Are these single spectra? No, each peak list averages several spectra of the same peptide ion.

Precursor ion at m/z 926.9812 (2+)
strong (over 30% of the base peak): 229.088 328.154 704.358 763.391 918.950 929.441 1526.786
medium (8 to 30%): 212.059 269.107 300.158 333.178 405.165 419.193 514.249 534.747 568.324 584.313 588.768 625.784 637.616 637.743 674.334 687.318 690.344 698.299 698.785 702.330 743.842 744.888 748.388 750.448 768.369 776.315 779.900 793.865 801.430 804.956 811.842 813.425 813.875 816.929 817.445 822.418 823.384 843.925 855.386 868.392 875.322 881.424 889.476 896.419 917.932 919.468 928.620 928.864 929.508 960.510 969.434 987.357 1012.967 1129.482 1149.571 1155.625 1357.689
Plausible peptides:
* NNVPADSPVAAIGSNLWK (prob. 0.90)
Formula: C82H129N23O26
Peak assignments:
763.391 y15^2
328.154 b3
229.088 b2
704.358 y6
698.299 b7
300.158 a3
212.059 b2-17
817.445 y7
1155.625 y11
1149.571 b12
1357.689 y13

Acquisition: The analysed material came from Zea mays. Fragmentation type: CID.